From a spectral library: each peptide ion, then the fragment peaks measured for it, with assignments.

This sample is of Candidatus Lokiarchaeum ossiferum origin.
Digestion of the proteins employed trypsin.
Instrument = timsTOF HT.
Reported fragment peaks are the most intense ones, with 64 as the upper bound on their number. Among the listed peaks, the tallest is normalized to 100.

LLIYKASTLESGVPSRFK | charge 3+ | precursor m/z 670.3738
199.178 | 6 [a_2]
227.173 | 18 [b_2]
249.156 | 5
277.154 | 4 [y_2-NH3]
292.127 | 8
317.685 | 5 [y_5^2]
340.257 | 9 [b_3]
353.143 | 3
355.194 | 3
363.165 | 7
390.240 | 3 [internal LIY]
405.212 | 10
475.325 | 3 [a_4]
476.249 | 6
503.324 | 4 [b_4]
506.272 | 4
518.297 | 5
533.238 | 3
537.313 | 6 [y_4]
557.292 | 4
589.334 | 4
594.985 | 3
610.836 | 4 [y_11^2]
617.341 | 5 [y_5-NH3]
630.311 | 4
631.381 | 4
634.368 | 100 [y_5]
646.316 | 6
654.353 | 15 [y_12^2]
664.332 | 3
689.871 | 40 [y_13^2]
702.420 | 5
727.360 | 3
733.436 | 7 [y_6]
736.882 | 3
744.896 | 11
745.389 | 22
753.900 | 44
759.402 | 5
777.412 | 3
790.457 | 19 [y_7]
817.915 | 6
826.423 | 3
826.926 | 4 [y_15-NH3^2]
835.433 | 79
854.477 | 3
872.487 | 5
873.437 | 3
877.492 | 29 [y_8]
882.970 | 3
883.468 | 6 [y_16-NH3^2]
890.494 | 4
891.938 | 3
891.975 | 68
906.456 | 3
948.516 | 14
1003.584 | 3
1006.532 | 22 [y_9]
1008.525 | 6
1036.499 | 3
1119.617 | 9 [y_10]
1220.668 | 7 [y_11]
1307.698 | 8 [y_12]
1378.730 | 6 [y_13]
P(correct): 0.90